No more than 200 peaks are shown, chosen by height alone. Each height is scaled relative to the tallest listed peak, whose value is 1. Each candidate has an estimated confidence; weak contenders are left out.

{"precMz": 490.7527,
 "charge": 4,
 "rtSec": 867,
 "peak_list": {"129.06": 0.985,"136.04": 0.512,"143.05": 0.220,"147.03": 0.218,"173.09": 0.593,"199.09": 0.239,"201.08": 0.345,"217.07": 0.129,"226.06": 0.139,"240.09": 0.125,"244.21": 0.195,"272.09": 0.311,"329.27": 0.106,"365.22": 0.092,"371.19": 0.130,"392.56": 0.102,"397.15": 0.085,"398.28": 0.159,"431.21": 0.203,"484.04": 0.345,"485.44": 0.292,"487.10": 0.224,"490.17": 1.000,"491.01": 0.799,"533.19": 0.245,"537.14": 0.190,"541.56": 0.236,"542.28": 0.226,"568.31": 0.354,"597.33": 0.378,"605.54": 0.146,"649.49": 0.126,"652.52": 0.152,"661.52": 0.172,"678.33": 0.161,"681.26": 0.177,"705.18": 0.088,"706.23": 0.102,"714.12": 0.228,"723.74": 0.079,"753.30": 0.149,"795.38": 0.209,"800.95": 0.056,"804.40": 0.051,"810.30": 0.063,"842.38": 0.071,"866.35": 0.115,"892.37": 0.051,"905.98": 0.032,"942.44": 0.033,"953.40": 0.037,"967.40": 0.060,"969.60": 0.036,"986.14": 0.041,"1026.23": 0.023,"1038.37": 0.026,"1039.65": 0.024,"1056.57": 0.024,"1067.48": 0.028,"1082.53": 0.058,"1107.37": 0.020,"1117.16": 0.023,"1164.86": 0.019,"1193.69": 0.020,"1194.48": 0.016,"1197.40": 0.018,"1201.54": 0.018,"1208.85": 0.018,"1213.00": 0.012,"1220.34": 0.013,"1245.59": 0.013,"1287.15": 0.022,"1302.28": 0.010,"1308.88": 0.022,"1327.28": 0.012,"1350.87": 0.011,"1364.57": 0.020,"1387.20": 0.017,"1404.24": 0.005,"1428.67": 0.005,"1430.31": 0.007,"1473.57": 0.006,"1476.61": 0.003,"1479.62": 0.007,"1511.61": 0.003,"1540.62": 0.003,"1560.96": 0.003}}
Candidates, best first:
1. TVAVYSEQDTGQIHRQK - near certain, 99%
Modifications: none; Precursor mass error: +0.4 ppm; Bond coverage: 11 of 16; Protein's organism: Xenopus laevis; Observed mass: 1958.982 Da; Residues the ladder does not order: T1-V2, S6-Q8, G11-Q12, R15-Q16
Peaks accounted for:
m/z 129.06: y1-H2O
m/z 136.04: imm(Y)
m/z 147.03: y1
m/z 173.09: a2
m/z 201.08: b2
m/z 244.21: a3
m/z 272.09: b3
m/z 371.19: b4
m/z 431.21: y3
m/z 484.04: y8 2+
m/z 533.19: y9-NH3 2+ or y9-H2O 2+
m/z 541.56: y9 2+
m/z 568.31: y4
m/z 605.54: b16 3+ or y10 2+
m/z 661.52: y11-H2O 2+
m/z 681.26: y5
m/z 714.12: y12 2+
m/z 795.38: y13 2+
m/z 866.35: y7
m/z 967.40: y8
m/z 1082.53: y9

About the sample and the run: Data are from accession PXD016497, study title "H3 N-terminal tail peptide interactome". In terms of species, the sample is from Xenopus laevis. Sample details: material: egg extract; extract: biotinylated H3.3 N-terminal tail peptide pull-down, streptavidin beads. The proteins underwent trypsin digestion. Run on Orbitrap Fusion, fragmented with HCD. The fragment scans are low resolution (about ±0.5 m/z).